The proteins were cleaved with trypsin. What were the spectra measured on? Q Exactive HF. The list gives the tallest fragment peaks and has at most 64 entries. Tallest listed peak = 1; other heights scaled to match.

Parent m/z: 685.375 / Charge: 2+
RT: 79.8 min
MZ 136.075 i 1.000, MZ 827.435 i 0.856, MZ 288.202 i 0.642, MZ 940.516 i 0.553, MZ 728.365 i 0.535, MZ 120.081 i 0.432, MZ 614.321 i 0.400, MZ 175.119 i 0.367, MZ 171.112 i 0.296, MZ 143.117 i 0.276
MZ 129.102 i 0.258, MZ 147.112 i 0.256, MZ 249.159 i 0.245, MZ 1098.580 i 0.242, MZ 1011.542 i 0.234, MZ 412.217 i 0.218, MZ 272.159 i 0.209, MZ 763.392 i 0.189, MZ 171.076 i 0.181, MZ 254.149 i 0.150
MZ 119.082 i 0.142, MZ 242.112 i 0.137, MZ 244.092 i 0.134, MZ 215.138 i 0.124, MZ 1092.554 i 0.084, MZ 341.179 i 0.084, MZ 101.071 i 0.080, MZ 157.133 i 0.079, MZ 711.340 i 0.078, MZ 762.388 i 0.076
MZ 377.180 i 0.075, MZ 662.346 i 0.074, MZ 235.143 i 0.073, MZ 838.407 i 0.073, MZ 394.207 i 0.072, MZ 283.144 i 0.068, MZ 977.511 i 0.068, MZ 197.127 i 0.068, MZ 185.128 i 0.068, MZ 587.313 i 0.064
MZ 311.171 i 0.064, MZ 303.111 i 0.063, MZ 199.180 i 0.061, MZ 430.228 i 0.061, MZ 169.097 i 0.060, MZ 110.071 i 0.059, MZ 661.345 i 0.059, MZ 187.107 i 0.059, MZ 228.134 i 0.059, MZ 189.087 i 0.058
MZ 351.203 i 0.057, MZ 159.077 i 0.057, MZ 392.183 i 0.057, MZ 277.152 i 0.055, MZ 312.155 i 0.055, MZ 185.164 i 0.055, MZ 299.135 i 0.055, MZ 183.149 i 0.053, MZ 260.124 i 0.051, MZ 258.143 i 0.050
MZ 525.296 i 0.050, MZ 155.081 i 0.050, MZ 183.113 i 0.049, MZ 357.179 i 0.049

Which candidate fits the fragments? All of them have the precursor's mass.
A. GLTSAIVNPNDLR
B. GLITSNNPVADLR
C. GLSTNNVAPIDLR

Chosen: A (GLTSAIVNPNDLR).

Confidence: 0.99
Ion assignments: 143.117 -> a2+; 157.133 -> int(AI-CO); 159.077 -> int(SA); 171.076 -> int(TS-H2O); 171.112 -> b2+; 175.119 -> y1+; 185.128 -> int(AI); 189.087 -> int(TS); 197.127 -> int(LT-H2O); 215.138 -> int(LT); 242.112 -> int(TSA-H2O); 254.149 -> b3-H2O+; 260.124 -> int(TSA); 272.159 -> b3+; 288.202 -> y2+; 311.171 -> int(VNP); 341.179 -> b4-H2O+; 412.217 -> b5-H2O+; 430.228 -> b5+; 525.296 -> b6-H2O+; 614.321 -> y5+; 711.340 -> y6-NH3+; 728.365 -> y6+; 827.435 -> y7+; 940.516 -> y8+; 1011.542 -> y9+; 1098.580 -> y10+